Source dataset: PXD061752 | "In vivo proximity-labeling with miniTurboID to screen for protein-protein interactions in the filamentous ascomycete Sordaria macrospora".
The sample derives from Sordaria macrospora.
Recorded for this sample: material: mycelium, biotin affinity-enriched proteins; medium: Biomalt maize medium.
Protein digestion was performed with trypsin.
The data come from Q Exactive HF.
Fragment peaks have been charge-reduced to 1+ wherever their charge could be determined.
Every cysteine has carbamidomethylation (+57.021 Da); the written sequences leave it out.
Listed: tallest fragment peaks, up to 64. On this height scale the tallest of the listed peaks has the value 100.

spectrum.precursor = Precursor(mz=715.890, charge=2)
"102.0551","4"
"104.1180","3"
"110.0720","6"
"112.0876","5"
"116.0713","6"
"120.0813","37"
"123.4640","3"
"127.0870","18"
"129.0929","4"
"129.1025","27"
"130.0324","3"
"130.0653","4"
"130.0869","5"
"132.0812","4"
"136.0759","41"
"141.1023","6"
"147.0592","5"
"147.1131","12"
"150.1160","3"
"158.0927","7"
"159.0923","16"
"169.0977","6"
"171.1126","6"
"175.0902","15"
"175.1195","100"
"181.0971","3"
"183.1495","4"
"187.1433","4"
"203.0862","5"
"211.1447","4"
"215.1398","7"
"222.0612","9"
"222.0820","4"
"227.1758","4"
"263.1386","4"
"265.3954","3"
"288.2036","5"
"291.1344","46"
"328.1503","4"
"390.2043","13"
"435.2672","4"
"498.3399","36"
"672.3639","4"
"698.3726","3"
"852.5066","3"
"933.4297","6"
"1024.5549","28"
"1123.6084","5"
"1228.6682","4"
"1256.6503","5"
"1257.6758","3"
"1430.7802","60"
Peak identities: 175.1195 y1+, 288.2036 y2+, 498.3399 y4+, 435.2672 y7++, 291.1344 b2+, 390.2043 b3+, 933.4297 b8+, 1256.6503 b11+, 158.0927 y1-NH3+, 852.5066 y7-NH3+, 1024.5549 y9-NH3+, 1123.6084 y10-NH3+, 263.1386 a2+, 1228.6682 a11+, 1430.7802 precursor+, 183.1495 int. PI-CO, 211.1447 int. PI, 227.1758 int. IL, 112.0876 R-NH3 immonium, 136.0759 Y immonium
Call: [Formyl]-YVVGDNTRPILR
Chance of being right: 85%
Modifications: formylation on the N-terminus
Elemental formula: C63H103N19O19
Monoisotopic mass: 1429.7678 Da
Taxon: Sordaria macrospora
Measured neutral mass: 1429.765 Da